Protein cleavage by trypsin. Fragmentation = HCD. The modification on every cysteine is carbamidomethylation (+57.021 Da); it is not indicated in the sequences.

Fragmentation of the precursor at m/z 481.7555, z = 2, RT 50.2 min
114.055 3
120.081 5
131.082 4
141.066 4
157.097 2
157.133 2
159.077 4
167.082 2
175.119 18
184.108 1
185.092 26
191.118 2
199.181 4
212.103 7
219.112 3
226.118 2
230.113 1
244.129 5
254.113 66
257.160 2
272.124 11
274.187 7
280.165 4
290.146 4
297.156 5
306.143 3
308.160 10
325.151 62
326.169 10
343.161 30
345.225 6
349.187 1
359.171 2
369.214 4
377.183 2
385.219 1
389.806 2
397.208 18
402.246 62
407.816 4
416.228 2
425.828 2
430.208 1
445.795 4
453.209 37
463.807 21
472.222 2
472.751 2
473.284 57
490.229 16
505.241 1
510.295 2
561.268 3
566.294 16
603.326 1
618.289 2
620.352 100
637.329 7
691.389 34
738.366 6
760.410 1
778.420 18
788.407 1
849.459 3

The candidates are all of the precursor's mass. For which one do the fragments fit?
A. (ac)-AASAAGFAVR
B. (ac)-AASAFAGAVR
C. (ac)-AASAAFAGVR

B; (ac)-AASAFAGAVR. Matched b and y ions by option: 13 for A, 16 for B and 13 for C.

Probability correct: 0.99
Peak identities:
114.055: b1
120.081: imm(F)
131.082: int(AS-CO)
141.066: int(AS-H2O)
157.097: a2
159.077: int(AS)
167.082: b2-H2O
175.119: y1
185.092: b2
191.118: int(AF-CO)
212.103: int(ASA-H2O)
219.112: int(AF)
230.113: int(ASA)
244.129: a3
254.113: b3-H2O
257.160: y2-NH3
272.124: b3
274.187: y2
306.143: int(SAF)
325.151: b4-H2O
343.161: b4
345.225: y3
377.183: int(ASAF)
385.219: y4-NH3
402.246: y4
416.228: y9-H2O 2+
472.222: b5-H2O
472.751: prec-H2O 2+
473.284: y5
490.229: b5
561.268: b6
603.326: y6-NH3
618.289: b7
620.352: y6
691.389: y7
760.410: y8-H2O
778.420: y8
849.459: y9